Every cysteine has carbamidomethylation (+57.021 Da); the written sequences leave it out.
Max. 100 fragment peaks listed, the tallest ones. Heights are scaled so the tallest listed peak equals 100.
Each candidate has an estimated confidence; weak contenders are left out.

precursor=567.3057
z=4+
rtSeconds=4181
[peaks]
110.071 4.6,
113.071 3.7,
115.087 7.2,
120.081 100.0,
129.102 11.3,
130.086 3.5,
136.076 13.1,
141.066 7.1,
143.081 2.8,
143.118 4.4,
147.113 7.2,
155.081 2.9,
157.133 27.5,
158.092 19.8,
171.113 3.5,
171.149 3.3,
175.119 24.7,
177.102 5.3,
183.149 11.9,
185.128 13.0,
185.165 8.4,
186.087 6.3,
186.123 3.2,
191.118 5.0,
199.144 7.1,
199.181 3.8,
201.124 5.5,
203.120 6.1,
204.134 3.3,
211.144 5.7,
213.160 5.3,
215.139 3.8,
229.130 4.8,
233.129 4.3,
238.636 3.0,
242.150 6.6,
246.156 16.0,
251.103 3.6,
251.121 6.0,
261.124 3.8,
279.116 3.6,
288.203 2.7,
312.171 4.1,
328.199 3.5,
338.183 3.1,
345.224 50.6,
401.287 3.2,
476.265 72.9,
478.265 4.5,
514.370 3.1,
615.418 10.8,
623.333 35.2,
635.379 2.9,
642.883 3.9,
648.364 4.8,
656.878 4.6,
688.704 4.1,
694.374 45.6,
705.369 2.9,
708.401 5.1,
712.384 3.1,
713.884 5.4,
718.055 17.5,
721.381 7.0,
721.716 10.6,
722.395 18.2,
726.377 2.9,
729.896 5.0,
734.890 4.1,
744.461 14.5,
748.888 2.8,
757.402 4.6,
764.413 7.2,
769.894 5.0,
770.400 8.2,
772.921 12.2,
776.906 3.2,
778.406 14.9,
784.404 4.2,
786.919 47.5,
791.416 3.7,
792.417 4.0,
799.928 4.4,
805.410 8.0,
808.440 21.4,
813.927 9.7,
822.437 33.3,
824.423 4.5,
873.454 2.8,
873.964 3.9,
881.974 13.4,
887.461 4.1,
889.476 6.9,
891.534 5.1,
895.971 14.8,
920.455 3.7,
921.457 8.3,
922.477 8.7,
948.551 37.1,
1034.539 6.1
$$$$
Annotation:
175.12 → y1
246.16 → y2
345.22 → y3
476.27 → y4
238.64 → y4++
623.33 → y5
312.17 → y5++
694.37 → y6
726.38 → y12++
776.91 → y13++
889.48 → y15++
718.06 → y18+++
186.09 → b2
656.88 → b11++
722.40 → b12++
786.92 → b13++
822.44 → b14++
895.97 → b15++
229.13 → y2-NH3
328.20 → y3-NH3
648.36 → b11-NH3++
713.88 → b12-NH3++
778.41 → b13-NH3++
813.93 → b14-NH3++
887.46 → b15-NH3++
158.09 → a2
143.12 → int(VA-CO)
171.11 → int(VA)
201.12 → int(TV)
251.12 → int(FM-CO)
279.12 → int(FM)
120.08 → imm(F)
Call: NAFRPKTVRELMEAFMVAR (confident)
Modifications: none | Mass error: +2.8 ppm | Measured neutral mass: 2265.194 Da | Residues the ladder does not order: F3-R4, P5-K6, V8-L11

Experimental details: The sample was digested using trypsin. Setup: Orbitrap Exploris 480, HCD.